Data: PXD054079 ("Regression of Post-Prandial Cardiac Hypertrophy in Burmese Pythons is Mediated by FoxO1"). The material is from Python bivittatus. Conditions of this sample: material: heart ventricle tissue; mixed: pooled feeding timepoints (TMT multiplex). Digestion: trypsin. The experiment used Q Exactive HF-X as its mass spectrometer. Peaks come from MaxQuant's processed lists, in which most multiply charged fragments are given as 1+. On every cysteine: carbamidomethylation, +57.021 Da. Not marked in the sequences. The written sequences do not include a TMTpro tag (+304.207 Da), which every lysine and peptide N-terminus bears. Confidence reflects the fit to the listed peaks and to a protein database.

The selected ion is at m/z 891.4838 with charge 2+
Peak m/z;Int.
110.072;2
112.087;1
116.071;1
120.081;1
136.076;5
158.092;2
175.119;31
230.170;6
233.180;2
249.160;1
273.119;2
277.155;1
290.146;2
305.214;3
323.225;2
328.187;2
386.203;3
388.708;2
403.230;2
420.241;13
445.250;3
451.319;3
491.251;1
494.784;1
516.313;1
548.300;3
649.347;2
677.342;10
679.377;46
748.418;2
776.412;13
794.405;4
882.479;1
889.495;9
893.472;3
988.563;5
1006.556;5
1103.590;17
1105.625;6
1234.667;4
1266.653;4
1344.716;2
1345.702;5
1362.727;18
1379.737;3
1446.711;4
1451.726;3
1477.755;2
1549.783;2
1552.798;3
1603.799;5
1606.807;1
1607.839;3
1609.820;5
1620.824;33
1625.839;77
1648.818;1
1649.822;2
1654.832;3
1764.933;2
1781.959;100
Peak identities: 175.119 [y1], 290.146 [y2], 403.230 [y3], 516.313 [y4], 679.377 [y5], 794.405 [y6], 893.472 [y7], 1006.556 [y8], 1105.625 [y9], 1234.667 [y10], 1362.727 [y11], 420.241 [b1], 548.300 [b2], 677.342 [b3], 776.412 [b4], 889.495 [b5], 988.563 [b6], 1103.590 [b7], 1266.653 [b8], 1379.737 [b9], 1607.839 [b11], 158.092 [y1-NH3], 273.119 [y2-NH3], 386.203 [y3-NH3], 1344.716 [y11-H2O], 1345.702 [y11-NH3], 649.347 [a3], 748.418 [a4], 882.479 [prec-H2O++], 1781.959 [prec], 249.160 [internal-YI-CO], 277.155 [internal-YI], 328.187 [internal-LVD], 491.251 [internal-LVDY], 112.087 [R-NH3 immonium], 136.076 [Y immonium], 305.214 [cleaved tag]
Candidate: DQEVLVDYILDR
Conf.: 99%
Mods: only the fixed ones | Theoretical neutral mass: 1780.9532 Da | Error: -0.1 ppm | Share of listed intensity explained: 67% | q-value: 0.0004 | From protein: Alpha-2-macroglobulin-like protein 1 (LOC103063139, A0A9F5J6T7) | Position in protein: 476-487 | Neutral mass: 1780.953 Da